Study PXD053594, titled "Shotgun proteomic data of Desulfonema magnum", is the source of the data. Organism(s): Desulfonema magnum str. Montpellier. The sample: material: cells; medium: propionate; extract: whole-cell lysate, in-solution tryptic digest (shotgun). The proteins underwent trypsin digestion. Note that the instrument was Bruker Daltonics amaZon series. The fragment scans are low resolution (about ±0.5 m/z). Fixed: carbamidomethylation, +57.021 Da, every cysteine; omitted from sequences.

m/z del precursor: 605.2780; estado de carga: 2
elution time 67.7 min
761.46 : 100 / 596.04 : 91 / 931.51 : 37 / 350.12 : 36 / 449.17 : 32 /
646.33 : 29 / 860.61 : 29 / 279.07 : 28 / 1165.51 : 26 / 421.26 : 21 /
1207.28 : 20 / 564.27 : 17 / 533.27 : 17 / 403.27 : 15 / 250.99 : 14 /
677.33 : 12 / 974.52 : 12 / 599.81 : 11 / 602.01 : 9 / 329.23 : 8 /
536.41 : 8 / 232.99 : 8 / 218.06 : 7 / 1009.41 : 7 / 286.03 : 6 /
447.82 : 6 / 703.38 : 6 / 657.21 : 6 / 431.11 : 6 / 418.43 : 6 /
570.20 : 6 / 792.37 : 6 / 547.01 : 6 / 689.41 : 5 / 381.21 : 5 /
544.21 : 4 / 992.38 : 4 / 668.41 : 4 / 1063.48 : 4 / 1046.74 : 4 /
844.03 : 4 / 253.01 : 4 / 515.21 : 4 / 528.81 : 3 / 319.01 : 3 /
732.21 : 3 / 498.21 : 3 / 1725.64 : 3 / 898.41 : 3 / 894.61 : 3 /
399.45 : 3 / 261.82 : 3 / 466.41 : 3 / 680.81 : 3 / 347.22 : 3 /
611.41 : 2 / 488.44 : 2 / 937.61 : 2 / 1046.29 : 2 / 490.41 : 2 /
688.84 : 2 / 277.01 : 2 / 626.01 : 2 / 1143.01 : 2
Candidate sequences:
1. YDAVDLDAEAK (0.99)
Elemental formula: C52H80N12O21; Explained intensity: 71%; Bonds covered: 9 of 10; Protein's organism: Desulfonema magnum; Stretches of unproven order: Y1-D2
Peak labels: 218.06 y2+ | 250.99 a2+ | 279.07 b2+ | 329.23 y3-H2O+ | 347.22 y3+ | 350.12 b3+ | 381.21 y7++ | 418.43 y4+ | 421.26 a4+ | 431.11 b4-H2O+ | 449.17 b4+ | 466.41 y9++ | 515.21 y5-H2O+ | 533.27 y5+ | 564.27 b5+ | 596.04 prec-H2O++ | 646.33 y6+ | 677.33 b6+ | 761.46 y7+ | 792.37 b7+ | 860.61 y8+ | 931.51 y9+ | 974.52 b9-H2O+ | 992.38 b9+ | 1063.48 b10+